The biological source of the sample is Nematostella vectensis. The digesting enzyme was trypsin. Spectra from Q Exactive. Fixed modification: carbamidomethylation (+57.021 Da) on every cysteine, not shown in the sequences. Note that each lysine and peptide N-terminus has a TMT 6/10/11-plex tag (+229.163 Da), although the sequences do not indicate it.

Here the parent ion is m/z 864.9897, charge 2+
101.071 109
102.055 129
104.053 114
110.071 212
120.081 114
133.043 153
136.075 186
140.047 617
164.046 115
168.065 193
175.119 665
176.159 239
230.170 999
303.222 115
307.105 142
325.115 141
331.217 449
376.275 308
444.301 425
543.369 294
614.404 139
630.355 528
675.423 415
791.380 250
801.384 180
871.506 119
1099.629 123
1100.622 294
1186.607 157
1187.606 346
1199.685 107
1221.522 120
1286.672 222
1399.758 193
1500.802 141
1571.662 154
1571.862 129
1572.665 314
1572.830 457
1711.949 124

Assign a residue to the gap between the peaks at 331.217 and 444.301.
The spacing comes out at 113.084. That corresponds to leucine or isoleucine (L/I), residue mass 113.084.

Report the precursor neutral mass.
The m/z less the proton mass (1.00728), all multiplied by 2, is 1727.965 Da.

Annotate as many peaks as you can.
101.071: imm. Q, 102.055: imm. E, 175.119: y1, 230.170: whole tag, 303.222: a1, 331.217: b1, 444.301: b2, 543.369: b3, 614.404: b4, 630.355: y5, 871.506: b6, 1186.607: y10

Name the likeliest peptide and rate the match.
TLVAQELDVQVER [confident, 99%]

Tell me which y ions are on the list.
y1, y5 and y10.